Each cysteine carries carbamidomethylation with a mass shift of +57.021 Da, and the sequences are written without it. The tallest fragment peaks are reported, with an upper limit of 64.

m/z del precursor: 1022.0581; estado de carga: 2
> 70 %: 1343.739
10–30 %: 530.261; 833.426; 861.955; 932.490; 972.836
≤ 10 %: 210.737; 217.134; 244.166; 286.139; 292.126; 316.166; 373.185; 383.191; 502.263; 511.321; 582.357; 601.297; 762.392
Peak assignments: 244.166 y2 | 511.321 y5 | 582.357 y6 | 1343.739 y12 | 286.139 b3 | 383.191 b4 | 530.261 b5 | 601.297 b6 | 502.263 a5 | 316.166 int PFA | 373.185 int GPFA | 762.392 int PEVIHW
Possible sequences:
1) [+27.9949]-SIGPFAVPEVIHWAPGLPK 0.40

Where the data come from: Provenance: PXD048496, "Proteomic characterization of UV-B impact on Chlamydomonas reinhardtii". Source organism: Chlamydomonas reinhardtii. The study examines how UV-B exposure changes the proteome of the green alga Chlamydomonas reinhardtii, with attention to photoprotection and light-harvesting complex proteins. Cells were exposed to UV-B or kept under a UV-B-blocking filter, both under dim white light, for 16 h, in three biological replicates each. Sample details: material: cells, membrane-enriched pellet; treatment: UV-B; time: 16 h; medium: High Salt Medium. Cleaved with trypsin. Source instrument: Q Exactive HF.